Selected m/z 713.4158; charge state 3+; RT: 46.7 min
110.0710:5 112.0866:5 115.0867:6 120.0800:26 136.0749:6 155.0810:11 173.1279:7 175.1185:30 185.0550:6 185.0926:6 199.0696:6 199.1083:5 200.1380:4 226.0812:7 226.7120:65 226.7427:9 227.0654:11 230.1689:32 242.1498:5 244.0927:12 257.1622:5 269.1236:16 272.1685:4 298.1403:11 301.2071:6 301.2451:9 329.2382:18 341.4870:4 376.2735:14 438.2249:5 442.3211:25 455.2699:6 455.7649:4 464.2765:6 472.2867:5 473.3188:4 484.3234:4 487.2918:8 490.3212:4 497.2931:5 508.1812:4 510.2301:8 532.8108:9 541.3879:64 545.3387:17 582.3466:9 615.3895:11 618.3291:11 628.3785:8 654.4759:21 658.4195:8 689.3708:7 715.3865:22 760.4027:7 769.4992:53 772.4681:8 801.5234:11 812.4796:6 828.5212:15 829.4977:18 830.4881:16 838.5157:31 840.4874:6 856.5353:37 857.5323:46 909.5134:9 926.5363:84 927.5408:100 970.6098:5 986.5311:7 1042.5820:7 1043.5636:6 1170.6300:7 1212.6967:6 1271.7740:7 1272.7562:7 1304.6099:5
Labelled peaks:
| m/z | ion |
|---|---|
| 175.1185 | y1 +R |
| 545.3387 | y5 |
| 658.4195 | y6 +L |
| 772.4681 | y7 +N |
| 829.4977 | y8 +G |
| 926.5363 | y9 +P |
| 329.2382 | b1 +[TMT6plex]-V |
| 442.3211 | b2 +L |
| 541.3879 | b3 +V |
| 654.4759 | b4 +L |
| 769.4992 | b5 +D |
| 856.5353 | b6 +S |
| 1212.6967 | b9 +IQD |
| 257.1622 | y2-NH3 |
| 909.5134 | y9-NH3 |
| 838.5157 | b6-H2O |
| 301.2451 | a1 |
| 155.0810 | int(PG) |
| 242.1498 | int(IQ) |
| 244.0927 | int(QD) |
| 269.1236 | int(PGN) |
| 112.0866 | imm R-NH3 |
| 230.1689 | tag ion |
| 830.4881 | y8 isotope |
Sequences that fit:
- [TMT6plex]-VLVLDSIQDPGNLGTLVR | secure, 99%
Error: -2.5 ppm
Share of listed intensity explained: 48%
Bond coverage: 12 of 17
Precursor neutral mass: 2137.226 Da

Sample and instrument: The sample originates from Arabidopsis thaliana. Sample conditions: material: whole seedlings. Digestion enzyme: trypsin. The instrument was Q Exactive, and the fragmentation method was HCD.